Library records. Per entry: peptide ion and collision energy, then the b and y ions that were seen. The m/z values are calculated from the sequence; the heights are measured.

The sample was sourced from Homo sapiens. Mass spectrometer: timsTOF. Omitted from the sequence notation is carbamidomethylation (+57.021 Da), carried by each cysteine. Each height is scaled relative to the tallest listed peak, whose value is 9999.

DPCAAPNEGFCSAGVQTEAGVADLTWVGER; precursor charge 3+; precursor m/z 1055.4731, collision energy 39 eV
361.1830 -- 8378 = y3
444.1548 -- 5136 = b4
460.2514 -- 2612 = y4
515.1918 -- 6938 = b5
646.3307 -- 7568 = y5
726.2875 -- 1982 = b7
747.3784 -- 3964 = y6
752.3755 -- 8559 = y14 2+
816.4048 -- 9999 = y15 2+
855.3301 -- 4055 = b8
860.4625 -- 2522 = y7
894.4498 -- 7929 = y17 2+
973.4843 -- 8285 = y19 2+
975.4894 -- 6576 = y8
1046.5265 -- 2252 = y9
1059.4200 -- 7026 = b10
1145.5950 -- 4594 = y10
1155.5446 -- 2071 = y22 2+
1202.6165 -- 2342 = y11
1273.6536 -- 3874 = y12
1325.6138 -- 4055 = y25 2+
1434.5413 -- 2342 = b14

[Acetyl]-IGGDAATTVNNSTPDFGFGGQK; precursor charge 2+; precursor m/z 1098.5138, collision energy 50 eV
275.1714 -- 4336 = y2
385.1718 -- 5805 = b4
536.2827 -- 5385 = y5
593.3042 -- 9999 = y6
740.3726 -- 769 = y7
855.3995 -- 979 = y8
942.4527 -- 2866 = b10
952.4523 -- 6152 = y9
1140.5320 -- 4545 = y11
1254.5750 -- 2866 = y12

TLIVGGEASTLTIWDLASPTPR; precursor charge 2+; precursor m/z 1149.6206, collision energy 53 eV
427.2915 -- 9594 = b4
470.2722 -- 6264 = y4
484.3130 -- 7778 = b5
541.3344 -- 2727 = b6
557.3042 -- 7172 = y5
628.3413 -- 5454 = y6
670.3770 -- 9091 = b7
741.4141 -- 9999 = b8
741.4254 -- 8788 = y7
828.4462 -- 2627 = b9
856.4523 -- 4646 = y8
1042.5316 -- 5556 = y9
1256.6633 -- 4443 = y11
1369.7474 -- 3029 = y12

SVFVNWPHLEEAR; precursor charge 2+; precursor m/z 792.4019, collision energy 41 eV
334.1761 -- 9272 = b3
504.2412 -- 4362 = y4
547.2875 -- 6000 = b5
617.3253 -- 5273 = y5
733.3668 -- 4272 = b6
754.3842 -- 7182 = y6
851.4370 -- 9999 = y7
1037.5164 -- 4182 = y8
1151.5592 -- 4636 = y9
1397.6960 -- 3274 = y11

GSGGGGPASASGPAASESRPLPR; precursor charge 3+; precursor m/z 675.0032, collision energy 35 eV
272.1717 -- 5864 = y2
619.3360 -- 4887 = y12 2+
628.2686 -- 3759 = b9
662.8521 -- 6918 = y13 2+
698.3706 -- 8344 = y14 2+
725.4417 -- 5488 = y6
741.8866 -- 8046 = y15 2+
777.4052 -- 7143 = y16 2+
825.9315 -- 6689 = y17 2+
854.4423 -- 9999 = y18 2+
882.9530 -- 6391 = y19 2+
939.9745 -- 4060 = y21 2+

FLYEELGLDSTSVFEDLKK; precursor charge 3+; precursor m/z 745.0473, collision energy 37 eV
388.2918 -- 4399 = y3
424.2231 -- 9599 = b3
503.3188 -- 5917 = y4
577.3086 -- 7841 = y10 2+
632.3614 -- 1680 = y5
691.3641 -- 5839 = y12 2+
719.8748 -- 3921 = y13 2+
776.4169 -- 5278 = y14 2+
779.4298 -- 5917 = y6
795.3923 -- 5278 = b6
840.9382 -- 9999 = y15 2+
852.4138 -- 2240 = b7
878.4982 -- 5200 = y7
905.4595 -- 5761 = y16 2+
965.5302 -- 4240 = y8
986.9911 -- 5839 = y17 2+
1044.0146 -- 5600 = b18 2+
1066.5779 -- 1760 = y9
1080.5248 -- 8158 = b9
1153.6100 -- 3921 = y10
1268.6045 -- 6318 = b11
1268.6368 -- 2959 = y11
1438.7424 -- 2800 = y13

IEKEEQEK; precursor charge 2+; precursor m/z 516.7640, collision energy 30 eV
404.2140 -- 6664 = y3
500.2715 -- 8158 = b4
533.2566 -- 5864 = y4
662.2991 -- 9999 = y5
790.3941 -- 8276 = y6
886.4153 -- 5746 = b7
919.4367 -- 5864 = y7